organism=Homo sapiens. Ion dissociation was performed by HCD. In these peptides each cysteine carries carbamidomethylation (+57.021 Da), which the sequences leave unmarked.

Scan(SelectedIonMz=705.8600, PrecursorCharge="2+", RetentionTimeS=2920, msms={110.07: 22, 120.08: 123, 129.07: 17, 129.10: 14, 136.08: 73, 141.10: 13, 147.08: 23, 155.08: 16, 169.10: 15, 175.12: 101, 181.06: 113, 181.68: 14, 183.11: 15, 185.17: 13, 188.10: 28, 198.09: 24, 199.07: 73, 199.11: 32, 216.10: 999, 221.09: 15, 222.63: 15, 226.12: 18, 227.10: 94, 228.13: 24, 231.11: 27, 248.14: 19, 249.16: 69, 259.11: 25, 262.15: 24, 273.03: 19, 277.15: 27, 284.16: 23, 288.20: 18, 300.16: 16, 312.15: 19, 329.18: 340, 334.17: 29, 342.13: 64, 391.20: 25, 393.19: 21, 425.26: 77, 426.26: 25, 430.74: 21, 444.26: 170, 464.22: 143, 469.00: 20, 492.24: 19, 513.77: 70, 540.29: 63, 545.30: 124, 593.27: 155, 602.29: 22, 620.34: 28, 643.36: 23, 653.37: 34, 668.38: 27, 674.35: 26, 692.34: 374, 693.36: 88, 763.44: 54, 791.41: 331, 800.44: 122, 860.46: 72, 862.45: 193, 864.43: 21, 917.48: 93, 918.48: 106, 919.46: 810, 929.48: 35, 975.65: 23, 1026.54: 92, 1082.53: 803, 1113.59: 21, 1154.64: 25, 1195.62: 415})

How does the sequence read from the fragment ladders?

Given a precursor m/z of 705.8600 and a charge of 2+, the neutral mass equals 1409.705 Da.

Beginning at water plus a proton (19.018), read the y ions from the C-terminus:
y1 175.12: +156.10 = R
y2 262.15: +87.03 = S
y3 393.19: +131.04 = M
y4 464.22: +71.03 = A
y5 593.27: +129.05 = possibly E
y6 692.34: +99.07 = V
y7 791.41: +99.07 = V
y8 862.45: +71.04 = A
y9 919.46: +57.01 = G
y10 1082.53: +163.07 = Y
y11 1195.62: +113.09 = L/I
Subtracting the last y ion from MH+: 215.09 = a gap (could be N + T, or Q + S, in either order)

b series, reading in from the N-terminus, initial value a proton (1.007):
b2 216.10: +215.09 = a gap (could be N + T, or Q + S, in either order)
b3 329.18: +113.08 = L/I
b4 492.24: +163.06 = Y

Result: {215.09}LYGAVV{129.05}AMSR, incomplete where a mass is shown. Mass does not tell L from I, so L stands for either.

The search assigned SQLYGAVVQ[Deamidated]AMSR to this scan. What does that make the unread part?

215.09: SQ, 215.091 by calculation
129.05: Q[Deamidated], 129.043 by calculation
Calculated mass 1409.697 Da; observed 1409.705 Da.

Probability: 0.90
Peak assignments: 216.10 is b2 | 919.46 is y9 | 1082.53 is y10 | 1195.62 is y11 | 692.34 is y6 | 329.18 is b3 | 791.41 is y7 | 862.45 is y8 | 593.27 is y5 | 464.22 is y4 | 175.12 is y1 | 136.08 is imm Y | 199.07 is b2-NH3 | 249.16 is internal LY-CO | 929.48 is b9-H2O | 334.17 is internal LYG | 188.10 is a2 | 277.15 is internal LY | 228.13 is internal GAV | 262.15 is y2 | 198.09 is b2-H2O | 602.29 is b6-H2O | 393.19 is y3 | 492.24 is b4 | 312.15 is b3-NH3 | 129.07 is internal GA | 300.16 is internal VQ[Deamidated]A | 221.09 is internal YG